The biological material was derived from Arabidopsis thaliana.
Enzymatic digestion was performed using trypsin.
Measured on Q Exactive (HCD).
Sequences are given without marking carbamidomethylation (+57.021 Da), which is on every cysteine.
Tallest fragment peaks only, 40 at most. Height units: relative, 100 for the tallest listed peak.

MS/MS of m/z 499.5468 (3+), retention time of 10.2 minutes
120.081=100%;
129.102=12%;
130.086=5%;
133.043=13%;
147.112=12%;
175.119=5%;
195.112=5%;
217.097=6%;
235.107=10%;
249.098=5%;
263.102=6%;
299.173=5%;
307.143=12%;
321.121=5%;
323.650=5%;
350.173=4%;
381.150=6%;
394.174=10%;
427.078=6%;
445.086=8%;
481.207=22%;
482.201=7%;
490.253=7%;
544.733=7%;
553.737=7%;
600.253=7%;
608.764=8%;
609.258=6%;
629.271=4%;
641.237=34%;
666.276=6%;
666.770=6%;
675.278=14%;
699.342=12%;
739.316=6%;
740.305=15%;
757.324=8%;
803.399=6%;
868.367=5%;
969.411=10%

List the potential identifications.
FDQHTQVCSSCK (0.99)

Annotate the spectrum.
- 120.081: imm. F
- 129.102: y1-H2O
- 130.086: y1-NH3
- 133.043: imm. C(cam)
- 147.112: y1
- 235.107: a2
- 263.102: b2
- 307.143: y2
- 321.121: y5 2+
- 381.150: int. DQH
- 394.174: y3
- 481.207: y4
- 482.201: int. DQHT
- 544.733: y9-H2O 2+
- 553.737: y9 2+
- 608.764: y10-H2O 2+
- 609.258: y10-NH3 2+
- 629.271: b5
- 641.237: y5
- 666.276: y11-H2O 2+
- 675.278: y11 2+
- 739.316: b6-H2O
- 740.305: y6
- 757.324: b6
- 868.367: y7
- 969.411: y8